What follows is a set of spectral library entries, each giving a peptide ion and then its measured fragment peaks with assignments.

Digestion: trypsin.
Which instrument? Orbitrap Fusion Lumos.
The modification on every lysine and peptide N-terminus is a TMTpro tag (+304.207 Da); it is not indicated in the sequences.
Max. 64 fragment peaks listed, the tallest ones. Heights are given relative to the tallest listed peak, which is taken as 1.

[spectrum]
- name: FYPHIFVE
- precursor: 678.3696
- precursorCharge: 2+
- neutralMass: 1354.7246
#m/e|Rel. Int.|assignment
110.07|0.072|H immonium
120.08|0.014|F immonium
136.08|0.039|Y immonium
207.12|0.045|int(PH-CO)
219.15|0.042|int(FV-CO)
226.82|0.041|
233.16|0.020|int(IF-CO)
235.12|0.040|int(PH)
247.13|0.026|y2+
247.14|0.020|int(FV)
261.16|0.032|int(IF)
305.21|0.013|whole tag
308.18|0.029|
348.20|0.018|int(PHI)
356.70|0.122|
403.24|0.039|
411.23|0.406|
424.29|0.022|a1+
424.73|0.019|
425.23|0.875|b4++
452.28|0.171|b1+
467.78|0.065|
481.77|0.151|b5++
541.31|0.026|
555.31|0.048|b6++
587.35|0.038|a2+
614.34|0.025|
615.34|1.000|b2+
712.40|0.122|b3+
741.39|0.014|y6+
821.46|0.049|a4+
849.46|0.132|b4+
Confidence: 0.99

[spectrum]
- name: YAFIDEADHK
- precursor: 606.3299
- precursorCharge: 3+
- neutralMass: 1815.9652
#m/e|Rel. Int.|assignment
110.07|0.336|H immonium
120.08|0.177|F immonium
225.04|0.186|
226.82|0.881|
229.12|0.060|int(ID)
233.18|0.092|
239.09|0.208|
245.08|0.097|int(DE)
294.69|0.486|y2++
295.10|0.057|
299.06|0.144|
305.21|0.229|whole tag
323.23|0.053|
329.15|0.045|
346.70|0.045|
352.21|0.247|y3++
376.19|0.059|int(FID)
376.25|0.054|
387.72|0.048|y4++
388.29|0.140|
427.24|0.084|
428.24|0.130|
433.26|0.054|
440.28|0.060|a1+
443.24|0.139|y5-H2O++
451.32|1.000|y1+
452.25|0.127|y5++
468.28|0.346|b1+
509.76|0.052|y6++
510.26|0.075|
511.31|0.061|a2+
539.31|0.687|b2+
543.38|0.053|
550.39|0.047|
588.38|0.452|y2+
589.27|0.075|
600.66|0.061|
658.39|0.129|a3+
675.35|0.054|y9++
686.38|0.842|b3+
692.84|0.068|
703.40|0.199|y3+
745.38|0.049|
774.44|0.136|y4+
799.47|0.235|b4+
819.91|0.114|
828.42|0.072|
828.92|0.218|
829.43|0.266|
903.48|0.063|y5+
914.49|0.342|b5+
1018.51|0.110|y6+
1043.54|0.072|b6+
1072.67|0.049|
1118.52|0.041|
1131.59|0.078|y7+
1135.46|0.043|
1156.02|0.058|
1229.59|0.223|b8+
1349.70|0.056|y9+
1366.82|0.041|
1483.32|0.056|
1495.70|0.081|
1690.87|0.039|
Confidence: 0.99

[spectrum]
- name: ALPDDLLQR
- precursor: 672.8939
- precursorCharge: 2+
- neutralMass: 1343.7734
#m/e|Rel. Int.|assignment
110.07|0.069|
175.12|0.101|y1+
204.74|0.019|
226.82|0.324|
226.83|0.093|
230.17|0.031|
232.18|0.041|
242.15|0.021|int(LQ)
281.48|0.018|
286.15|0.056|y2-NH3+
303.18|0.032|y2+
305.21|0.067|whole tag
309.08|0.021|
328.11|0.075|int(PDD)
333.21|0.025|
348.26|0.046|a1+
376.25|0.246|b1+
382.21|0.034|
388.29|0.022|
399.24|0.037|y3-NH3+
404.28|0.032|
410.76|0.029|
413.20|0.031|
416.26|0.034|y3+
441.20|0.085|int(LPDD)
451.32|0.039|
461.34|0.040|a2+
478.28|0.039|
478.78|0.044|
489.34|0.222|b2+
503.57|0.021|
512.32|0.027|y4-NH3+
529.35|0.581|y4+
554.28|0.052|int(PDDLL)
562.34|0.030|
575.36|0.032|
590.39|0.028|
621.35|0.030|
630.35|0.072|
644.37|0.354|y5+
663.89|0.030|p-H2O++
679.43|0.031|
701.41|0.115|b4+
742.37|0.023|y6-NH3+
745.25|0.023|
816.44|0.272|b5+
818.49|0.057|
839.43|0.022|y7-NH3+
841.44|0.022|
856.45|0.177|y7+
928.02|0.038|
929.52|0.131|b6+
952.50|0.022|
969.53|0.073|y8+
1024.54|0.021|
1040.57|0.033|
1042.61|0.086|b7+
1113.62|0.047|
1166.62|0.077|
1167.62|0.113|
1183.64|0.350|
1184.65|1.000|
1188.65|0.297|
1213.64|0.062|
Confidence: 0.99